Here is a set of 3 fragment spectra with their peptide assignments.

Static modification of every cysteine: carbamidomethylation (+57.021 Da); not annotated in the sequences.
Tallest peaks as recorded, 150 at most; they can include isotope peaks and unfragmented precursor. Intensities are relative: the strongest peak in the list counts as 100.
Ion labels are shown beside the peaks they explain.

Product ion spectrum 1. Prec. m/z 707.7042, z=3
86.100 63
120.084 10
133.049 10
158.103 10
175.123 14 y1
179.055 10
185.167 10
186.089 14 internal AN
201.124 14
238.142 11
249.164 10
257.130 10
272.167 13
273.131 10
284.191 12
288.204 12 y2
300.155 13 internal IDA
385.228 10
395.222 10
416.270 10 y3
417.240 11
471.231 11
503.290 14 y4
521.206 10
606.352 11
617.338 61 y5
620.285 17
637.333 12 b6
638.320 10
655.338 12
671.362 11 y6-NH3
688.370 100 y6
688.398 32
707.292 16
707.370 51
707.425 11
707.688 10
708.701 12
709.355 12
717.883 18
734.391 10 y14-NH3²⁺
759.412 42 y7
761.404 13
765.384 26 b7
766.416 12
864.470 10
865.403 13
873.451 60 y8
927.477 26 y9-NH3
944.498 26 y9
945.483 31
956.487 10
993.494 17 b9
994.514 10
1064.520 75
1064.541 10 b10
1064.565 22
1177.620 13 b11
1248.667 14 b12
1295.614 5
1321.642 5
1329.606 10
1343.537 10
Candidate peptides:
* GDITHLQIDAIANAANSQLR [very high, 99%]
Matched intensity: 43%
Bond coverage: 13 of 19
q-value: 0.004
From protein: O-acetyl-ADP-ribose deacetylase MACROD2 (MACROD2, A0A095BZ88)

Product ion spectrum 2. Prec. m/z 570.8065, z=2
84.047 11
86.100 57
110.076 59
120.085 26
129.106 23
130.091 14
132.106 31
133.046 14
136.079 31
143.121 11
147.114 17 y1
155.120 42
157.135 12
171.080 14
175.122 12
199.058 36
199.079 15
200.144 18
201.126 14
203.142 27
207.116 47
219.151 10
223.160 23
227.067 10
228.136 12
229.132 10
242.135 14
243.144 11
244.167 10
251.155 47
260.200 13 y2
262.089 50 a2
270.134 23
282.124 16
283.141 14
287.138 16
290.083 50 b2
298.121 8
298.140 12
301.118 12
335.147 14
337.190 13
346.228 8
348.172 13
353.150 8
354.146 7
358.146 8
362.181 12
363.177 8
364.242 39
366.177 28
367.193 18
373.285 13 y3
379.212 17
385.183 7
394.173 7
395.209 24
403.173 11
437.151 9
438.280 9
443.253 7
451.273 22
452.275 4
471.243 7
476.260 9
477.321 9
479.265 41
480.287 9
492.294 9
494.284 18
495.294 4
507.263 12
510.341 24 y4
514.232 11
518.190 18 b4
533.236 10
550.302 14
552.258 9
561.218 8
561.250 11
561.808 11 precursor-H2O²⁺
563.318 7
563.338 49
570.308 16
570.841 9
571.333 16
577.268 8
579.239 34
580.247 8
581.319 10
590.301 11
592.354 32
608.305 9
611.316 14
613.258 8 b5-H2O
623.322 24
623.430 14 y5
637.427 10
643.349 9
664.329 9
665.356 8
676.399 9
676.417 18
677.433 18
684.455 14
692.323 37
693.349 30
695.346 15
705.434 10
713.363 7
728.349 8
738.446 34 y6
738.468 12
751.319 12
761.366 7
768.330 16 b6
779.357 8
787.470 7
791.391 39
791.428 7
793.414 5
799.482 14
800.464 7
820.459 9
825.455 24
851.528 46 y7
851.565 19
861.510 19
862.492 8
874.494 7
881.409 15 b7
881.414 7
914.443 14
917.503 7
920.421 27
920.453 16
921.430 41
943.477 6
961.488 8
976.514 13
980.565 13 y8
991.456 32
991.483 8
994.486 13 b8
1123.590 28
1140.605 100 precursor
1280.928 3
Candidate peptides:
* CEIDLHLIK [very high, 99%]
Matched intensity: 18%
Bond coverage: 8 of 8
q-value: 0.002
From protein: Annexin (ANXA6_6, A0A095AZR0)

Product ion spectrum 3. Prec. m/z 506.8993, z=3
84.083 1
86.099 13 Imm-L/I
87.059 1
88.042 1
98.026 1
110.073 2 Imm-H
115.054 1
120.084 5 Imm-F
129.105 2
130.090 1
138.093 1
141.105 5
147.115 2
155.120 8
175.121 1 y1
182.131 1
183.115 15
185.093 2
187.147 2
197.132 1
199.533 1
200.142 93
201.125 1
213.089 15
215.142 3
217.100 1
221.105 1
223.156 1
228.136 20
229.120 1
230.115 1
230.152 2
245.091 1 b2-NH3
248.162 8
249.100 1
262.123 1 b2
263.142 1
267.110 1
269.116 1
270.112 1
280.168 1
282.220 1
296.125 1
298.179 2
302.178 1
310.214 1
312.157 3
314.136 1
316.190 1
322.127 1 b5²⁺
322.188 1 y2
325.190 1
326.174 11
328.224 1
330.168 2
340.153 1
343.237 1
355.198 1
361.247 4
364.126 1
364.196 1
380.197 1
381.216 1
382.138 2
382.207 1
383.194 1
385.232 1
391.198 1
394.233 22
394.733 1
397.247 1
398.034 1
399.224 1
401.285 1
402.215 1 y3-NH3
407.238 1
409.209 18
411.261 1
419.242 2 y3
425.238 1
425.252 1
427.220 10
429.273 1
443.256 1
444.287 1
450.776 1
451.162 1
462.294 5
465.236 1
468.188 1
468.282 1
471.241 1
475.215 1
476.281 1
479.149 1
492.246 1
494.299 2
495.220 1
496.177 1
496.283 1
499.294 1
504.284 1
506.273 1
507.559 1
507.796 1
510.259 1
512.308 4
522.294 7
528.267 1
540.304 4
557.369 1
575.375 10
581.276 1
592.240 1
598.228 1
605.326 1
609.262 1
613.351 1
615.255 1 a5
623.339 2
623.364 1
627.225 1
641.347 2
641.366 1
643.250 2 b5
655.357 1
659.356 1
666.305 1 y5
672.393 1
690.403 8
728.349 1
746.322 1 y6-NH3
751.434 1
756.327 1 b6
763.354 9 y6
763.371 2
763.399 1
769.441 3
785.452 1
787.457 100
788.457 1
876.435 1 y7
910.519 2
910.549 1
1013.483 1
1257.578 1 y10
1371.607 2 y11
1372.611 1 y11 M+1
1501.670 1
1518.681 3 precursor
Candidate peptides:
* FNDEHIPCSPFR [high, 90%]
Matched intensity: 9%
Bond coverage: 8 of 11
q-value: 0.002

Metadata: The material is from Schistosoma haematobium. Protease used: trypsin. Instrument: TripleTOF 5600.